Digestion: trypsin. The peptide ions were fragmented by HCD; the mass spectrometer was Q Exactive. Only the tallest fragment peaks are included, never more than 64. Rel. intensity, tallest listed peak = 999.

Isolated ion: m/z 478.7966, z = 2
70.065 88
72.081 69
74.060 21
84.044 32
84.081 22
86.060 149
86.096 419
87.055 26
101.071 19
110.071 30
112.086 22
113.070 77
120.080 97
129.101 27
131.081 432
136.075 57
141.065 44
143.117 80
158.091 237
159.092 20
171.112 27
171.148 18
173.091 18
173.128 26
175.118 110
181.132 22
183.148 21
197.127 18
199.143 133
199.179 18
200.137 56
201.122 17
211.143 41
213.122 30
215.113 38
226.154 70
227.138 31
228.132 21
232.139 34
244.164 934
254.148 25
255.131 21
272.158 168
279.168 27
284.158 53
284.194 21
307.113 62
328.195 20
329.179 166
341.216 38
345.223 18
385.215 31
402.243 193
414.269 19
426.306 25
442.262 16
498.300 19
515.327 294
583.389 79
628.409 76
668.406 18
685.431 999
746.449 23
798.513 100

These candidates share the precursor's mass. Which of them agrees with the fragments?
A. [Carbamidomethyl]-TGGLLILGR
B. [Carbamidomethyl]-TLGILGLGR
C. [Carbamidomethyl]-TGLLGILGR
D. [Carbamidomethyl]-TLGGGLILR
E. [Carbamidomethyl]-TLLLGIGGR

Chosen: B ([Carbamidomethyl]-TLGILGLGR). Looking at matched b and y ions, we get 4 for A, 11 for B, 8 for C, 6 for D and 6 for E.

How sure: 85%
Fragment assignments:
| m/z | ion |
|---|---|
| 74.060 | Imm-T |
| 86.096 | Imm-L/I |
| 112.086 | Imm-R-NH3 |
| 131.081 | a1 |
| 143.117 | internal LG-CO |
| 158.091 | y1-NH3 |
| 171.112 | internal LG |
| 175.118 | y1 |
| 215.113 | y2-NH3 |
| 228.132 | internal GLG |
| 232.139 | y2 |
| 244.164 | a2 |
| 254.148 | b2-H2O |
| 272.158 | b2 |
| 284.194 | internal LGI |
| 328.195 | y3-NH3 |
| 329.179 | b3 |
| 341.216 | internal GILG |
| 345.223 | y3 |
| 385.215 | y4-NH3 |
| 402.243 | y4 |
| 414.269 | a4 |
| 442.262 | b4 |
| 498.300 | y5-NH3 |
| 515.327 | y5 |
| 628.409 | y6 |
| 668.406 | y7-NH3 |
| 685.431 | y7 |
| 798.513 | y8 |